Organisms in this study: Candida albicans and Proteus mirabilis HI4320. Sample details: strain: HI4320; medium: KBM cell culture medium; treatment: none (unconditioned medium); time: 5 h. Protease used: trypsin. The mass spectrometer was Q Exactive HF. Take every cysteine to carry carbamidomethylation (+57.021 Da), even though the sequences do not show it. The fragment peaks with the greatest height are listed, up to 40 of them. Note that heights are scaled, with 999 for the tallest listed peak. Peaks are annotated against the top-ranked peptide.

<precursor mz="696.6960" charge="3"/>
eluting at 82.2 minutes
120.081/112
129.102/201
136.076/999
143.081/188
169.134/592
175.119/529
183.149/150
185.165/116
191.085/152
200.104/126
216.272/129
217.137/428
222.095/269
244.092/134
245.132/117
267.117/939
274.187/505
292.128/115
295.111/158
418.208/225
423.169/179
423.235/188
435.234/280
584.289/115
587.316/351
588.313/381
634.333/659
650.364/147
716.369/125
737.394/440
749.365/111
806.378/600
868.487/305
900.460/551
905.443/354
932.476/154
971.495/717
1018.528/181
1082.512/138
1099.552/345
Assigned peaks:
  175.119 y1+
  435.234 y3+
  634.333 y5+
  749.365 y6+
  806.378 y7+
  905.443 y8+
  1018.528 y9+
  245.132 b2+
  418.208 y3-NH3+
  217.137 a2+
  244.092 internal GDA
  584.289 internal PLNMQ
  136.076 imm. Y
Matches:
1) IMNKPLNMQLVGDAQPYR	0.90
Calculated mass: 2087.0656 Da
Matched intensity: 38%
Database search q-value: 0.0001
From protein: ATP-dependent RNA helicase DeaD (deaD, B4F2C5)
Location: 545-562
Observed mass: 2087.066 Da
Order taken from the database: I1-M2, N3-Q9, A14-Q15, P16-Y17
Apparently also in the isolation window: MYQAYSNIFTR (2+, m/z 697.33): b2+ 295.111, b3+ 423.169, y3+ 423.235, y5+ 650.364, y6+ 737.394, y7+ 900.460, y8+ 971.495, y9+ 1099.552